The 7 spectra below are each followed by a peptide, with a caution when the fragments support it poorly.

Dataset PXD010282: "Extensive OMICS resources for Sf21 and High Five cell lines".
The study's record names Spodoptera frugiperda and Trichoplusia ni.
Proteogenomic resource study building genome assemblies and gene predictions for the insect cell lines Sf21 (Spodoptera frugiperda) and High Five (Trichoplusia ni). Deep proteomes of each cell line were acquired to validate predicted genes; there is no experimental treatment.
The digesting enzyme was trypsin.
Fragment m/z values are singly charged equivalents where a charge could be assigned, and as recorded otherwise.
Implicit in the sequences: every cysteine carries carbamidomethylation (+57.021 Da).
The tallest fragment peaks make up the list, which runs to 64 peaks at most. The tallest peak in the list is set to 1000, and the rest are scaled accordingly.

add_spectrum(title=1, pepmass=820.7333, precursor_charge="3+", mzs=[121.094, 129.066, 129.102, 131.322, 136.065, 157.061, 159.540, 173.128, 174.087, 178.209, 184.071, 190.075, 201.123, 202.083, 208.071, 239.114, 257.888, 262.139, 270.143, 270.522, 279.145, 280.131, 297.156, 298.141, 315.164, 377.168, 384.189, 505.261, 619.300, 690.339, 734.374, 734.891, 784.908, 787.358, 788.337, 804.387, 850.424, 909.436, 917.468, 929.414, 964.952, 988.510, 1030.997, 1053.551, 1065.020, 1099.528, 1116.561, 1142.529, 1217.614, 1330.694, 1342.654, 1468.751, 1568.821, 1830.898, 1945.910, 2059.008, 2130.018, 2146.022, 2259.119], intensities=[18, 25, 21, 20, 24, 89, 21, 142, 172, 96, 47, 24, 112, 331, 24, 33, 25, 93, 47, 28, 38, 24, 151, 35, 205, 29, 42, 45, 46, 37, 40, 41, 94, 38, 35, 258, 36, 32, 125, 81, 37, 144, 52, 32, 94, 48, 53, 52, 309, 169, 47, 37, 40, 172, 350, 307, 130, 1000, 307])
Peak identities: [(129.102, "y1-H2O"), (173.128, "internal SL-CO"), (174.087, "a2"), (184.071, "b2-H2O"), (201.123, "internal SL"), (202.083, "b2"), (239.114, "internal TH"), (262.139, "y2"), (297.156, "b3-H2O"), (298.141, "b3-NH3"), (315.164, "b3"), (377.168, "y3"), (384.189, "b4-H2O"), (505.261, "y4"), (619.300, "y5"), (690.339, "y6"), (734.374, "y13++"), (784.908, "y14++"), (787.358, "y7-NH3"), (804.387, "y7"), (850.424, "y15++"), (917.468, "y8"), (964.952, "y17-NH3++"), (988.510, "y9"), (1065.020, "y19-NH3++"), (1099.528, "y10-NH3"), (1116.561, "y10"), (1217.614, "y11"), (1330.694, "y12"), (1568.821, "y14"), (1830.898, "y16"), (1945.910, "y17"), (2059.008, "y18"), (2146.022, "y19"), (2259.119, "y20")]
Match: NSLSLDMMTHLTQAINANKDDK, probability 99%
Monoisotopic mass: 2459.1785 Da; Error: -0.2 ppm; Source protein: Enoyl-CoA hydratase domain-containing protein 3, mitochondrial (LOC113493079, A0A7E5VEH5); Protein positions: 45-66; Order not shown by the fragments: N1-S2, D21-K22

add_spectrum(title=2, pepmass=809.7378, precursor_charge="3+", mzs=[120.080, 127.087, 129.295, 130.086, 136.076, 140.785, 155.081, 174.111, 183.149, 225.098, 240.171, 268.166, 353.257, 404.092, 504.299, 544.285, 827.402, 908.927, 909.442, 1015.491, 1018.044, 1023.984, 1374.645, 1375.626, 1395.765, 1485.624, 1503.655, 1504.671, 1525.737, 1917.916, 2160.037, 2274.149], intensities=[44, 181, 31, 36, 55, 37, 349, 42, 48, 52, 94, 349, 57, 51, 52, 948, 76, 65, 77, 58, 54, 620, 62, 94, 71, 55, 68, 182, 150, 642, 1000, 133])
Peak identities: [(120.080, "imm. F"), (127.087, "a2"), (136.076, "imm. Y"), (155.081, "b2"), (240.171, "a3"), (268.166, "b3"), (544.285, "y5"), (827.402, "y14++"), (908.927, "y15++"), (1023.984, "y17++"), (1525.737, "y13"), (1917.916, "y16"), (2160.037, "y18")]
Match: GPIIETYQGFIETYRDPSGQR, probability 90%
Monoisotopic mass: 2426.1866 Da; Error: +2.0 ppm; Order not shown by the fragments: G1-P2, G9-D16, P17-R21

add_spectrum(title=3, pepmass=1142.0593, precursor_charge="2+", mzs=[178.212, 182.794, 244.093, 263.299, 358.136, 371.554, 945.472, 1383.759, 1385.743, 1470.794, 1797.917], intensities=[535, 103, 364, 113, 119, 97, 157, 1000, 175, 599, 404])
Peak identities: [(244.093, "b2"), (358.136, "b3"), (1383.759, "y12"), (1470.794, "y13")]
Match: DQNEPTQSPVELTQAQQLEK, probability 60% / something unlisted, probability 40%

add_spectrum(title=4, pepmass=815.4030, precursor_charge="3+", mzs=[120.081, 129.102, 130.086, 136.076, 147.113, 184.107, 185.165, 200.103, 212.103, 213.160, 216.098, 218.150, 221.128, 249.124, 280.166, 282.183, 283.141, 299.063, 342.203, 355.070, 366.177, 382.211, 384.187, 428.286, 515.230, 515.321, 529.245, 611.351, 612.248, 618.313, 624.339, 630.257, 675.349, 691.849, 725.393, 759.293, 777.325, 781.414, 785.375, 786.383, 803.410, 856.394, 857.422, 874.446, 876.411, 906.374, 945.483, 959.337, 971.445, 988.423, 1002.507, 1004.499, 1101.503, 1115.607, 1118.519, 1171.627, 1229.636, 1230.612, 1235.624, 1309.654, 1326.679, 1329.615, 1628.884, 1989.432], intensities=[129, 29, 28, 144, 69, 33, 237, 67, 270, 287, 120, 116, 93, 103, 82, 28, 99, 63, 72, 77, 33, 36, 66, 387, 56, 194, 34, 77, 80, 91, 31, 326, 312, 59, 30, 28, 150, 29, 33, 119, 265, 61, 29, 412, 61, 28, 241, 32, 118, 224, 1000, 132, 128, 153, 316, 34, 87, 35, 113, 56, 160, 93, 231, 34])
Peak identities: [(120.081, "imm. F"), (129.102, "y1-H2O"), (130.086, "y1-NH3"), (147.113, "y1"), (184.107, "internal PN-CO"), (185.165, "a2"), (200.103, "internal AQ"), (212.103, "internal PN"), (213.160, "b2"), (218.150, "y2"), (282.183, "internal PLA"), (283.141, "internal PGQ"), (342.203, "b3"), (382.211, "internal PNIG"), (384.187, "internal PGQT"), (428.286, "y4"), (515.230, "internal PGQTM"), (515.321, "y5"), (624.339, "b6"), (630.257, "internal PGQTMD"), (675.349, "y6"), (725.393, "b7"), (786.383, "y7-NH3"), (803.410, "y7"), (857.422, "y8-NH3"), (874.446, "y8"), (945.483, "y9"), (971.445, "b9"), (1002.507, "y10"), (1101.503, "b10-NH3"), (1118.519, "b10"), (1229.636, "y12"), (1309.654, "y13-NH3"), (1326.679, "y13"), (1329.615, "b12")]
Match: VLEPGQTMDFPNIGAAQCSPLAK, probability 99%
Monoisotopic mass: 2443.1876 Da; Error: -0.2 ppm; Source protein: NFU1 iron-sulfur cluster scaffold homolog, mitochondrial (LOC113491763, A0A7E5V8Y0); Protein positions: 79-101; Order not shown by the fragments: V1-L2, P4-Q6, M8-D9, P20-L21

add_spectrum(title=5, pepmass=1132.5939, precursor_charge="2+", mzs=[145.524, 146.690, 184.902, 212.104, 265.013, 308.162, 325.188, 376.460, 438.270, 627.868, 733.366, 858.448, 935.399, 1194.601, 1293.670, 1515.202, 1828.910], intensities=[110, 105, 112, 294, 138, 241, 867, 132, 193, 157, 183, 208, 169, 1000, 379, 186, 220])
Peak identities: [(212.104, "b2"), (308.162, "b3-NH3"), (325.188, "b3"), (438.270, "b4"), (733.366, "y6"), (858.448, "b7"), (1194.601, "y10"), (1293.670, "y11")]
Match: NPLLYEQLVGQYLTDQEIK, probability 90%
Monoisotopic mass: 2263.1736 Da; Error: -0.2 ppm; Source protein: Coiled-coil domain-containing protein 97 (LOC113497170, A0A7E5VVS6); Protein positions: 141-159; Order not shown by the fragments: N1-P2, Y5-Q7, G10-L13, T14-K19

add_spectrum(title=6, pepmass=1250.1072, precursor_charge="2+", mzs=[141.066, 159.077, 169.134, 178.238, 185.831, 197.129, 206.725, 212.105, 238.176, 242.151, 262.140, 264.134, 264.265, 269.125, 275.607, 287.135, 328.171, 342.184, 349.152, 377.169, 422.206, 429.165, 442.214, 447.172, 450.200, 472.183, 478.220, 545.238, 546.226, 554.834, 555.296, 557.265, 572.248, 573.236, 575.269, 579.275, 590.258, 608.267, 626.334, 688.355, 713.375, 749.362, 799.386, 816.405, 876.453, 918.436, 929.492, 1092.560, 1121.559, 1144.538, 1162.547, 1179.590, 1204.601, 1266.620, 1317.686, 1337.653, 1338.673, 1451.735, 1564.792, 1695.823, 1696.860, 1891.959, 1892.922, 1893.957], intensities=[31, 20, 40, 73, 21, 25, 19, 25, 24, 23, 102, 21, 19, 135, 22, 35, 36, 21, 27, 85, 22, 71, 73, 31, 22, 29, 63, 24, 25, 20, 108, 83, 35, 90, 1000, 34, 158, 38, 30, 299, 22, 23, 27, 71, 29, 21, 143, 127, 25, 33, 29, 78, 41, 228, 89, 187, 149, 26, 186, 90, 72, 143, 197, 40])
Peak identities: [(141.066, "b2-H2O"), (159.077, "b2"), (169.134, "internal PV-CO"), (197.129, "internal PV"), (242.151, "internal LQ"), (262.140, "y2"), (269.125, "b3-H2O"), (287.135, "b3"), (328.171, "internal PVM"), (349.152, "internal QYG"), (377.169, "y3"), (422.206, "a4"), (429.165, "internal PTDD"), (442.214, "internal PVMN"), (450.200, "b4"), (478.220, "y4"), (555.296, "internal PVMNI"), (557.265, "y5-H2O"), (575.269, "y5"), (590.258, "b6-H2O"), (608.267, "b6"), (626.334, "internal PVMNIA"), (688.355, "y6"), (799.386, "y7-NH3"), (816.405, "y7"), (929.492, "y8"), (1092.560, "y9"), (1144.538, "b11-H2O"), (1162.547, "b11"), (1179.590, "y10"), (1266.620, "y11"), (1337.653, "y12"), (1564.792, "y14"), (1695.823, "y15"), (1891.959, "y17")]
Match: GTQYGTPVMNIASSYLQLPTDDK, probability 99%
Monoisotopic mass: 2498.1999 Da; Error: -0.0 ppm; Source protein: Zinc finger CCHC domain-containing protein 8 homolog (LOC113491755, A0A7E5V8V2); Protein positions: 662-684; Order not shown by the fragments: G1-T2, G5-T6, P7-V8, N10-I11, D22-K23

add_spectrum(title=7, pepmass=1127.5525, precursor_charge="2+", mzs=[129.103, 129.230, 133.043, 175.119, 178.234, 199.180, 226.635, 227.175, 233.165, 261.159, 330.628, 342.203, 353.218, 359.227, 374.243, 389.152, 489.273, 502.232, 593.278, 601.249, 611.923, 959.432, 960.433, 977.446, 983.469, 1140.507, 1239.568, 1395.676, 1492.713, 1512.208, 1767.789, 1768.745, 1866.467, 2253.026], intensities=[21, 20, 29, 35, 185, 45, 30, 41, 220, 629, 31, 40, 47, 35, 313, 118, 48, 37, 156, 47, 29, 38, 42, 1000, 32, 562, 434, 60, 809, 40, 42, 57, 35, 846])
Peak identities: [(129.103, "y1-H2O"), (133.043, "imm. C(cam)"), (199.180, "internal LI-CO"), (227.175, "internal LI"), (233.165, "a2"), (261.159, "b2"), (342.203, "internal LID"), (353.218, "internal PGVV"), (374.243, "b3"), (389.152, "internal IDC"), (489.273, "internal FLID"), (502.232, "internal LIDC"), (593.278, "y5"), (601.249, "internal PSAETD"), (959.432, "y9-H2O"), (960.433, "y9-NH3"), (977.446, "y9"), (1140.507, "y10"), (1239.568, "y11"), (1395.676, "y13"), (1492.713, "y14"), (1767.789, "y16")]
Match: IFLIDCPGVVYPSAETDTEK, probability 90%
Monoisotopic mass: 2253.0875 Da; Error: +1.3 ppm; Order not shown by the fragments: I1-F2, D5-C6, G8-V9, P12-E15, T16-K20